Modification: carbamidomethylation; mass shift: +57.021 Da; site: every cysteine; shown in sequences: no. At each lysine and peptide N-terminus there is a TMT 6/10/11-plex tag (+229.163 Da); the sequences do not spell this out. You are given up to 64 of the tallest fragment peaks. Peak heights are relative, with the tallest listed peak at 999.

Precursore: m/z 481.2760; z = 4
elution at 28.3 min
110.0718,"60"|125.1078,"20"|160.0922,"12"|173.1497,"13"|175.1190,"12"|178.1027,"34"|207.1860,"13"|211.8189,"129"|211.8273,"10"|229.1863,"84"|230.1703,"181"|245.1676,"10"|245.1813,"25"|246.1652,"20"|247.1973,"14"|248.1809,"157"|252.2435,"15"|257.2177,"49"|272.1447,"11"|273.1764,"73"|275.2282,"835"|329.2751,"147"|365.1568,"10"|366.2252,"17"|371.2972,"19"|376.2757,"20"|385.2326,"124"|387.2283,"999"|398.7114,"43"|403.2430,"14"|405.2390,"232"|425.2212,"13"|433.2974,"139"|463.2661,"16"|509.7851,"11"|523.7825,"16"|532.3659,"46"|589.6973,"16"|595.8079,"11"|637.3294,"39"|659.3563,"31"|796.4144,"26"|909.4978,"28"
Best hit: LSGGDHLHSGTVVGK
Certainty: 90%
Not ruled out: none
Modifications: only the fixed ones; Bonds covered: 8 of 14; Protein match: Ribulose bisphosphate carboxylase large chain (cbbL, Q31NB3); Protein positions: 317-331; Taxon: Synechococcus elongatus; Stretches of unproven order: L1-D5, S9-G10, T11-V12
Ions assigned: Imm-H (110.0718); tag ion (230.1703); y1+ (376.2757); b6++ (398.7114); y2+ (433.2974); b8++ (523.7825); y3+ (532.3659); b10++ (595.8079); b11-H2O++ (637.3294); b5+ (659.3563); b6+ (796.4144); b7+ (909.4978)

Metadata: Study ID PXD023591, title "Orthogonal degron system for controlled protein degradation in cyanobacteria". The specimen is from Synechococcus elongatus PCC 7942 = FACHB-805. Sample details: strain: PCC 7942; method: TMT labelling, nanoLC-MS/MS Q Exactive HF-X, HCD DDA; mixed conditions: uninduced, 2 h induced, 4 h induced degron system (3 replicates each). The protease here was trypsin.